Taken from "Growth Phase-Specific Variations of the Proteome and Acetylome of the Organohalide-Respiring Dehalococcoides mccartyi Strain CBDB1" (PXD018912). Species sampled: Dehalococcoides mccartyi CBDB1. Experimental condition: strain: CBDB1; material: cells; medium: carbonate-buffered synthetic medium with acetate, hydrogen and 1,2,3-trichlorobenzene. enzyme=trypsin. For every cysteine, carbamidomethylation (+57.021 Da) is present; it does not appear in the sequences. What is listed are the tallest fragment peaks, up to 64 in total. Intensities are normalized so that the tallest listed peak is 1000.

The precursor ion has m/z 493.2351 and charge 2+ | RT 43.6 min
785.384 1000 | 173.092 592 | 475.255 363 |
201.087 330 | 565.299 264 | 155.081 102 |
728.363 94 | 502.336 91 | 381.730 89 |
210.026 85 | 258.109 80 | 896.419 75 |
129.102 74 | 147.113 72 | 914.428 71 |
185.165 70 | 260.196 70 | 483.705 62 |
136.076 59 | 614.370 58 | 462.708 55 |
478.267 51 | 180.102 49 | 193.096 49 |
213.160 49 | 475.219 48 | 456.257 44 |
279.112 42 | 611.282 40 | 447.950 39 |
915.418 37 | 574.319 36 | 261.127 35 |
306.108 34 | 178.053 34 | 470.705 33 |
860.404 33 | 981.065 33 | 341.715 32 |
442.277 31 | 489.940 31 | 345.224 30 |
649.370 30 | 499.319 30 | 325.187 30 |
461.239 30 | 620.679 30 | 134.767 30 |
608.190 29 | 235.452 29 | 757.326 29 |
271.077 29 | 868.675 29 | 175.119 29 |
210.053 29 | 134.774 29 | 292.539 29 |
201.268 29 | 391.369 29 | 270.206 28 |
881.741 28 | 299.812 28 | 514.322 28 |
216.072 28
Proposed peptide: AEGYSW(diox)LK
Certainty: 90%
Alternatives: none close
Formula: C45H64N10O15
Calculated mass: 984.4553 Da
Precursor mass error: +0.4 ppm
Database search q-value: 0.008
Protein: Ni/Fe hydrogenase large subunit (hupL, A0A916KLL3)
Protein's organism: Dehalococcoides mccartyi
Stretches of unproven order: none
Peak assignments:
  129.102 y_1-18
  136.076 imm(Y)
  147.113 y_1
  173.092 a_2
  201.087 b_2
  258.109 b_3
  260.196 y_2
  306.108 internal SW(diox)
  461.239 y_3-17
  478.267 y_3
  565.299 y_4
  728.363 y_5
  785.384 y_6
  896.419 y_7-18
  914.428 y_7